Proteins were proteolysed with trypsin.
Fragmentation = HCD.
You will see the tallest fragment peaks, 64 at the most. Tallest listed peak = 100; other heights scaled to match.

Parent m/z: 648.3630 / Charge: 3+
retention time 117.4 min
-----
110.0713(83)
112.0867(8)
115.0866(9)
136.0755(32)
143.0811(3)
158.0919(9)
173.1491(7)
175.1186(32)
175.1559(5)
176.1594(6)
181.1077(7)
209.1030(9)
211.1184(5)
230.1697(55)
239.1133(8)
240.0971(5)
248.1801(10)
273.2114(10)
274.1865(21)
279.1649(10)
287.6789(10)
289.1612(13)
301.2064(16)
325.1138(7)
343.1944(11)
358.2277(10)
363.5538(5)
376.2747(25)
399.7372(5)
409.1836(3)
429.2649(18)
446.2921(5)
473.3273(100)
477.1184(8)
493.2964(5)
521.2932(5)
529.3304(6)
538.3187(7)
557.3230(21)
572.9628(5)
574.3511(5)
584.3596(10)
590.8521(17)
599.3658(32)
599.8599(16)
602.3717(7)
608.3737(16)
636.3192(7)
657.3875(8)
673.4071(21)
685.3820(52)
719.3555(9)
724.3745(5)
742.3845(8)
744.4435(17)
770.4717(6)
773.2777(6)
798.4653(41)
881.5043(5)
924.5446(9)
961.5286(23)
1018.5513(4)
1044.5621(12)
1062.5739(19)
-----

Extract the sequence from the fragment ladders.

At charge 3+, a precursor m/z of 648.3630 gives a neutral mass of 1942.067 Da.

The y series is read from the C-terminus and starts from water plus a proton (19.018):
y1 376.2747: +357.2569 = K(+229.16)
y2 473.3273: +97.0526 = P
y3 602.3717: +129.0444 = E
y4 673.4071: +71.0354 = A
y5 744.4435: +71.0364 = A
y6 881.5043: +137.0608 = H
Delta (MH+ - last y): 1061.57 = residues not identified by this step

b series, reading in from the N-terminus, initial value a proton (1.007):
b1 301.2064: +300.1991 = A with the terminal +229.16
b2 429.2649: +128.0585 = Q
b3 557.3230: +128.0581 = Q
b4 685.3820: +128.0590 = Q
b5 798.4653: +113.0833 = L/I
b6 961.5286: +163.0633 = Y
b7 1062.5739: +101.0453 = T

Assigned peptide (+229.16)-AQQQLYTHAAEPK(+229.16), theoretical mass 1942.068 Da. Telling L from I takes more than these masses.

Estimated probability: 0.99
What each peak is: 376.2747 [y1 +K(+229.16)]; 473.3273 [y2 +P]; 602.3717 [y3 +E]; 673.4071 [y4 +A]; 744.4435 [y5 +A]; 881.5043 [y6 +H]; 301.2064 [b1 +(+229.16)-A]; 429.2649 [b2 +Q]; 557.3230 [b3 +Q]; 685.3820 [b4 +Q]; 798.4653 [b5 +L]; 961.5286 [b6 +Y]; 1062.5739 [b7 +T]; 584.3596 [y3-H2O]; 1044.5621 [b7-H2O]; 273.2114 [a1]; 529.3304 [a3]; 657.3875 [a4]; 770.4717 [a5]; 115.0866 [internal AA-CO]; 143.0811 [internal AA]; 181.1077 [internal HA-CO]; 209.1030 [internal HA]; 211.1184 [internal TH-CO]; 239.1133 [internal TH]; 409.1836 [internal HAAE]; 110.0713 [imm(H)]; 136.0755 [imm(Y)]; 230.1697 [whole tag]